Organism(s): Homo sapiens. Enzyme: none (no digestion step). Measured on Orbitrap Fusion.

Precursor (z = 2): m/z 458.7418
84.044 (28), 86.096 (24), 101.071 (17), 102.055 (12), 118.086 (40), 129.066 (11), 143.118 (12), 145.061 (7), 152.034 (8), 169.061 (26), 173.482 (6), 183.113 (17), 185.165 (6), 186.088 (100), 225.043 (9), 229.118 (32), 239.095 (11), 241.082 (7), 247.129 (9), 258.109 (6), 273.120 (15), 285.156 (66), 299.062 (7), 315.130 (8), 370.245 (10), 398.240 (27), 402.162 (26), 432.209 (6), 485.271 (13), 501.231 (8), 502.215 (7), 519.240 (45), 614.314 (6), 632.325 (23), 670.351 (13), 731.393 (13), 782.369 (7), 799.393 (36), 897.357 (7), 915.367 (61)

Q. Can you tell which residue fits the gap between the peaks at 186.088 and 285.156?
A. The gap comes to 99.068. The residue that fits is valine (V), residue mass 99.068.

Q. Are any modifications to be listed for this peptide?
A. Nope.

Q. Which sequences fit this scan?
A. GQVISGQEV (0.99)

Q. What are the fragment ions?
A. 118.086 [y1], 247.129 [y2], 432.209 [y4], 519.240 [y5], 632.325 [y6], 731.393 [y7], 186.088 [b2], 285.156 [b3], 398.240 [b4], 485.271 [b5], 670.351 [b7], 799.393 [b8], 229.118 [y2-H2O], 501.231 [y5-H2O], 502.215 [y5-NH3], 614.314 [y6-H2O], 169.061 [b2-NH3], 782.369 [b8-NH3], 370.245 [a4], 145.061 [internal-SG], 258.109 [internal-QE], 273.120 [internal-SGQ], 315.130 [internal-GQE], 402.162 [internal-SGQE], 84.044 [imm. E-H2O], 86.096 [imm. L/I], 101.071 [imm. Q], 102.055 [imm. E]

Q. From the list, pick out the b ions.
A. b2, b3, b4, b5, b7 and b8.

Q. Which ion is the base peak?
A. m/z 186.088 represents b2, namely the first 2 residues (GQ), charge 1+.